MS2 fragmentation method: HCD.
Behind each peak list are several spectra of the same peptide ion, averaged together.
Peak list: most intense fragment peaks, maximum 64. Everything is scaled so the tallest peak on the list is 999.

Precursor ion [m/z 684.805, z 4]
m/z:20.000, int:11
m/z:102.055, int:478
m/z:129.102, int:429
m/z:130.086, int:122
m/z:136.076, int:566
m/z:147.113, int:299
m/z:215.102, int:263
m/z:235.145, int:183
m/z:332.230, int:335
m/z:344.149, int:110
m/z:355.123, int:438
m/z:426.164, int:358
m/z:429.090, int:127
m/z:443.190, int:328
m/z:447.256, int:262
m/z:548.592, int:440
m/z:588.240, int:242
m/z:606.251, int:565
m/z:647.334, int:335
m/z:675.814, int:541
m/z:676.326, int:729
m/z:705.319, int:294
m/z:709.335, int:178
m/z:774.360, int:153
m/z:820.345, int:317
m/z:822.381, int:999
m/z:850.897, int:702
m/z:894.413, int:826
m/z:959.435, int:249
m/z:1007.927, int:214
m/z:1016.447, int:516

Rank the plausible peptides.
QDQAYVDESGPEERQNNEAEN[Deamidated]GKK [near certain]

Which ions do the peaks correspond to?
102.055 immonium E; 129.102 y1-H2O; 130.086 y1-NH3; 136.076 immonium Y; 147.113 y1; 215.102 int. VD; 332.230 y3; 344.149 int. VDE; 355.123 b3-NH3; 426.164 b4-NH3; 443.190 b4; 447.256 y4; 548.592 y14^3+; 588.240 b5-H2O; 606.251 b5; 647.334 y6; 705.319 b6; 709.335 y12^2+; 820.345 b7; 822.381 y14^2+; 850.897 y15^2+; 894.413 y16^2+; 1007.927 y18-NH3^2+; 1016.447 y18^2+

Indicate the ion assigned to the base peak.
Ion y14^2+ is the peak at m/z 822.381: the last 14 residues (PEERQNNEAENGKK), charge 2+.

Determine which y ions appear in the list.
y1, y3, y4, y6, y12, y14, y15, y16 and y18.

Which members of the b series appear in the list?
b4, b5, b6 and b7.